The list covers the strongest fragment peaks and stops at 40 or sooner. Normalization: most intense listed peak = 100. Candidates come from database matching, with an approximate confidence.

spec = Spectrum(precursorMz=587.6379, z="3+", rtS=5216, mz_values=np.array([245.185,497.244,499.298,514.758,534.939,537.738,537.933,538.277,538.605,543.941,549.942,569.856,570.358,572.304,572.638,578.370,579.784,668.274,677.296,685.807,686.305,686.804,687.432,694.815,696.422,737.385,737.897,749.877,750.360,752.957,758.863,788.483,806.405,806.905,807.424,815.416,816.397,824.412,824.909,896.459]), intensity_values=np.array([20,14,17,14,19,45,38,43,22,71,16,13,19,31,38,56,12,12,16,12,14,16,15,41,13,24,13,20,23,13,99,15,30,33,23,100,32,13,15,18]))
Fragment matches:
ion	m/z
y2	245.19
b9²⁺	537.74
b6	668.27
b12-H2O²⁺	685.81
b12-NH3²⁺	686.31
b12-NH3²⁺ isotope	686.80
y6	687.43
b12²⁺	694.82
y12²⁺	737.39
b13-NH3²⁺	750.36
b13²⁺	758.86
b14-H2O²⁺	806.41
b14-NH3²⁺	806.91
b14²⁺	815.42
Proposed peptide: MGVNHEKYDNSLKII (probable, 90%)
Modifications: none
Elemental formula: C77H125N21O24S
Calculated monoisotopic mass: 1759.8927 Da
Error: -0.5 ppm
Matched intensity: 44%

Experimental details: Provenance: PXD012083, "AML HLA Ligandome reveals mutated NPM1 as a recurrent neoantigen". The sample was sourced from Homo sapiens. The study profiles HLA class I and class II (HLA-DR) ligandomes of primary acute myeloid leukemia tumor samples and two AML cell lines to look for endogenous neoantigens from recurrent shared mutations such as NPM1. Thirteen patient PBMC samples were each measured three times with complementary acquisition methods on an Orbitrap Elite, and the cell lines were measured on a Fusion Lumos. Conditions of this sample: material: peripheral blood mononuclear cells; clinical group: acute myeloid leukemia; extract: HLA-bound peptides (immunoprecipitation). No protease was added before measurement. Fragmentation mode: CID.